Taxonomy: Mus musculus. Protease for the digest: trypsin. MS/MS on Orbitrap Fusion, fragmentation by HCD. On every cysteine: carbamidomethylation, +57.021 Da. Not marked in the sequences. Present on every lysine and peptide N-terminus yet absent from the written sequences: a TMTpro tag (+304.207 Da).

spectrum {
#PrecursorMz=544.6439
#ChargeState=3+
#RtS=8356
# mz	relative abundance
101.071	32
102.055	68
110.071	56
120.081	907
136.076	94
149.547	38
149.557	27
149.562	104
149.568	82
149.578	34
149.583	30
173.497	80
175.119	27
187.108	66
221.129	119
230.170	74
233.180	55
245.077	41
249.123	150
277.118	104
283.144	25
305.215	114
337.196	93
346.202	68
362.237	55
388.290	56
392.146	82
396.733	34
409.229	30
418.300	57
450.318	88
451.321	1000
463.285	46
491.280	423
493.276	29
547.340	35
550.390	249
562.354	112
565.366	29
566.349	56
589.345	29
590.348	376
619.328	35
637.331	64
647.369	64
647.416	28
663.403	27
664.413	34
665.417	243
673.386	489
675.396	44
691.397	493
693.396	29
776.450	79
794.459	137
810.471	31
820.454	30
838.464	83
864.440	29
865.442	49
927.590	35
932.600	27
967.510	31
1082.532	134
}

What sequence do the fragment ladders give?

The precursor at m/z 544.6439 with charge 3+ has a neutral mass of 1630.910 Da.

The y ladder begins at 19.018 (water plus a proton) and is read from the C-terminus:
y1 451.321: +432.303 = K(+304.21)
y2 550.390: +99.069 = V
y3 665.417: +115.027 = D
y4 794.459: +129.042 = E
The whole peptide (MH+) lies 837.46 above the last y ion, matching residues left unassigned

From the N-terminus, the b series, with one proton (1.007) as its origin:
b1 362.237: +361.230 = G with the terminal +304.21
b2 491.280: +129.043 = E
b3 590.348: +99.068 = V
b4 691.397: +101.049 = T
b5 838.464: +147.067 = F
b6 967.510: +129.046 = E
b7 1082.532: +115.022 = D
Final b -> MH+ less water: 531.37 = possibly K(+304.21) + V

With a calculated mass of 1630.906 Da, GEVTFEDVK is the matched peptide.

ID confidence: 0.99
Peak labels:
451.32  y1 +K
550.39  y2 +V
665.42  y3 +D
794.46  y4 +E
362.24  b1 +G
491.28  b2 +E
590.35  b3 +V
691.40  b4 +T
838.46  b5 +F
967.51  b6 +E
1082.53  b7 +D
776.45  y4-H2O
673.39  b4-H2O
820.45  b5-H2O
463.29  a2
562.35  a3
663.40  a4
810.47  a5
221.13  int. TF-CO
245.08  int. ED
249.12  int. TF
277.12  int. FE
392.15  int. FED
102.06  E immonium
120.08  F immonium
305.22  intact tag